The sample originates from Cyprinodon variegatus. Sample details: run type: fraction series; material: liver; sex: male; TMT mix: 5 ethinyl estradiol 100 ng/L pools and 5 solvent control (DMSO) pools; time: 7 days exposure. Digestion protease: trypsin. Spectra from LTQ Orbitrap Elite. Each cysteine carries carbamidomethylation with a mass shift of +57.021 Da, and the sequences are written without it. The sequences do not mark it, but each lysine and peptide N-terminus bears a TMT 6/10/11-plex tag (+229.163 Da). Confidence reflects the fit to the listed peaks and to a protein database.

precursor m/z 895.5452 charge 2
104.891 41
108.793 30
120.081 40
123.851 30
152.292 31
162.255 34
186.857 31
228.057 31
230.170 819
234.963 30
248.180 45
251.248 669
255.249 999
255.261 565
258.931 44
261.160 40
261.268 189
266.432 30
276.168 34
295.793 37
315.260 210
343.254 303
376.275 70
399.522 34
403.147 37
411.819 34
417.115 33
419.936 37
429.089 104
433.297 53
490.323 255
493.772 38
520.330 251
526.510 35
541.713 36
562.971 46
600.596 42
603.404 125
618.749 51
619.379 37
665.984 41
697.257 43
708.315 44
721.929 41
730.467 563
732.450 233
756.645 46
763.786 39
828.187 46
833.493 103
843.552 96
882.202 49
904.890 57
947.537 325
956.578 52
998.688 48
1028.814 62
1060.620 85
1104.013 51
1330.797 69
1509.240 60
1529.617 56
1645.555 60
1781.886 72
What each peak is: 376.28: y_1; 433.30: y_2; 520.33: y_3; 730.47: y_5; 843.55: y_6; 343.25: b_1; 490.32: b_2; 603.40: b_3; 732.45: b_4; 833.49: b_5; 947.54: b_6; 1060.62: b_7; 315.26: a_1; 120.08: Imm-F; 230.17: whole tag
Shortlist:
1. LFLETNLPLSGK [very high]
PTMs: only the fixed ones | Precursor error: +0.2 ppm | Intensity explained: 44% | Bonds covered: 10 of 11 | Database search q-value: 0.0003 | Measured neutral mass: 1789.076 Da | Order taken from the database: P8-L9